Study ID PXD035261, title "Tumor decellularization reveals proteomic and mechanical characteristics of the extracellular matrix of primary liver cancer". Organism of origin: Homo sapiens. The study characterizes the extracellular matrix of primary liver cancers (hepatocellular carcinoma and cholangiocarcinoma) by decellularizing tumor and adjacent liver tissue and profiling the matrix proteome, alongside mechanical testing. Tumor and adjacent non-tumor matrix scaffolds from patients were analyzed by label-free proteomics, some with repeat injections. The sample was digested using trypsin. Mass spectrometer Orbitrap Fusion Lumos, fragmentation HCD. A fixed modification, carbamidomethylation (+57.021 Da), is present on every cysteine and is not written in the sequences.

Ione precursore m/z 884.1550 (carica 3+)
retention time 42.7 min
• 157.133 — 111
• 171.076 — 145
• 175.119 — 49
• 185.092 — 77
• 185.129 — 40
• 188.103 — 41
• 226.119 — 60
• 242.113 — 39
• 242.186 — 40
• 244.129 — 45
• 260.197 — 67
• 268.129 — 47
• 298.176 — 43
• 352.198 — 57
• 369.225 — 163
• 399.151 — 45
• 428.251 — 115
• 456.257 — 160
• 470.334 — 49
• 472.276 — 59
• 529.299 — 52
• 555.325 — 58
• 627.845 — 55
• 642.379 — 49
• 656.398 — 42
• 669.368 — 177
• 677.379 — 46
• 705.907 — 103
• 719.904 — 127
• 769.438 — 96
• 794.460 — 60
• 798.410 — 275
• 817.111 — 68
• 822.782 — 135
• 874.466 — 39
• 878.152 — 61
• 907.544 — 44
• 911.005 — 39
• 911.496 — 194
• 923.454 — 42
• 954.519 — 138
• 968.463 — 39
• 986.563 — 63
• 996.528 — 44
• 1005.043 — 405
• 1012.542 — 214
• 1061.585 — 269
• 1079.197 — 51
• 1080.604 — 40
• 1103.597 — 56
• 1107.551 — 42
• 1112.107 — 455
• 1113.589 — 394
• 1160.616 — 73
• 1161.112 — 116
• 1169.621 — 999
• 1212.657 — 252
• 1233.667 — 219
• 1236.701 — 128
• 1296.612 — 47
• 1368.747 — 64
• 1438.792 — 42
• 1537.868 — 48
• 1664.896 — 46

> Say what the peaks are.
175.119 = y1; 369.225 = y3; 456.257 = y4; 555.325 = y5; 669.368 = y6; 798.410 = y7; 911.496 = y8; 1012.542 = y9; 1113.589 = y10; 1212.657 = y11; 1368.747 = y13; 1664.896 = y16; 911.005 = y17^2; 954.519 = y18^2; 1005.043 = y19^2; 1061.585 = y20^2; 1112.107 = y21^2; 1169.621 = y22^2; 1233.667 = y23^2; 822.782 = y23^3; 185.129 = b2; 428.251 = b4; 529.299 = b5; 642.379 = b6; 986.563 = b9; 1438.792 = b14; 719.904 = b14^2; 1537.868 = b15; 769.438 = b15^2; 352.198 = y3-NH3; 996.528 = y19-NH3^2; 1103.597 = y21-NH3^2; 1160.616 = y22-H2O^2; 1161.112 = y22-NH3^2; 157.133 = a2; 878.152 = precursor-H2O^3; 185.092 = int. SP; 242.186 = int. LK; 244.129 = int. KD

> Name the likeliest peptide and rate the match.
* ALKDTLTSRPAQGVVTTLENVSPPR: high